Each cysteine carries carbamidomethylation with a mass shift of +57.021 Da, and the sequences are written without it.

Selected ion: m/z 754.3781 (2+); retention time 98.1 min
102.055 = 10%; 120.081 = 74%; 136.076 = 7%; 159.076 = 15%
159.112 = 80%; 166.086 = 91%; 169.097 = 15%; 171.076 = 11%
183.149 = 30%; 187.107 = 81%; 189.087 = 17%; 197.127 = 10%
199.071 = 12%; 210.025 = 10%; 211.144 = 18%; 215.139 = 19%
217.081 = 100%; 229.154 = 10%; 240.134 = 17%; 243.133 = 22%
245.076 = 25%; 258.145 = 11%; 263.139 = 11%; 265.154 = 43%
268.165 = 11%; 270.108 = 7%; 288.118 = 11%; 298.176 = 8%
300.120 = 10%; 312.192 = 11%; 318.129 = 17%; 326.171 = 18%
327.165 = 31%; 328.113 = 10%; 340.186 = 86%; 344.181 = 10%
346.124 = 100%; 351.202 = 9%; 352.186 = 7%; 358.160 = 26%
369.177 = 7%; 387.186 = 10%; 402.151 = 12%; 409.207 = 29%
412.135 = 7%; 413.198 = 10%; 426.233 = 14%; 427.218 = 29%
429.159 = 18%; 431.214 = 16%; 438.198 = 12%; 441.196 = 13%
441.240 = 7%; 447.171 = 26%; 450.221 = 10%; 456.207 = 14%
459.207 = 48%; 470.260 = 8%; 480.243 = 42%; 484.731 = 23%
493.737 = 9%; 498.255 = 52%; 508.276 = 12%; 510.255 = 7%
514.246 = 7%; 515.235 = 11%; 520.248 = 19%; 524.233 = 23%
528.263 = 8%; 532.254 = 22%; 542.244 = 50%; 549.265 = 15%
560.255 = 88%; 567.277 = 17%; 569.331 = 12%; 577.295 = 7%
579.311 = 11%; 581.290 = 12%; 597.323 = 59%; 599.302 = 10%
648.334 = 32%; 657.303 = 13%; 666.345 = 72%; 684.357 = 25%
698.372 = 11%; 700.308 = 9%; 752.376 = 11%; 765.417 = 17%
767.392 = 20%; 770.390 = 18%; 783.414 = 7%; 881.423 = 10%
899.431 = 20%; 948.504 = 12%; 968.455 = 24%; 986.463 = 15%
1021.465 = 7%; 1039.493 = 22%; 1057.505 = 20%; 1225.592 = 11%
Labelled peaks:
ion	m/z
y1+	166.086
y2+	265.154
y3+	352.186
y9+	948.504
b2+	217.081
b3+	346.124
b4+	459.207
b5+	560.255
b6+	657.303
b7+	770.390
b8+	899.431
b9+	986.463
b10+	1057.505
b2-H2O+	199.071
b3-H2O+	328.113
b4-H2O+	441.196
b5-H2O+	542.244
b7-H2O+	752.376
b8-H2O+	881.423
b9-H2O+	968.455
b10-H2O+	1039.493
b12-H2O+	1225.592
a2+	189.087
a3+	318.129
a4+	431.214
int SAV-H2O	240.134
int SAV	258.145
int ESA-H2O	270.108
int ESA	288.118
int LTP	312.192
int ELT-H2O	326.171
int PIE	340.186
int ELT	344.181
int DEL	358.160
int ESAV	387.186
int PIES	427.218
int PIESA	498.255
int PIESAV	597.323
immonium E	102.055
immonium F	120.081
First choice: TDELTPIESAVSVF
How sure: 99%
PTMs: none | Molecular formula: C67H106N14O25 | Theoretical neutral mass: 1506.7454 Da | Share of listed intensity explained: 53% | Cleavages seen: 12 of 13 | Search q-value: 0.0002 | Protein match: NADH dehydrogenase [ubiquinone] iron-sulfur protein 3, mitochondrial (NDUFS3, O75489) | Residues: 147-160 | Species: Homo sapiens | Order not shown by the fragments: T1-D2

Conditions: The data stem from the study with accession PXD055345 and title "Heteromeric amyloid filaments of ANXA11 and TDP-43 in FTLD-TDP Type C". Origin (species): Homo sapiens. Digest: chymotrypsin. Instrument = Q Exactive Plus; fragmentation = HCD.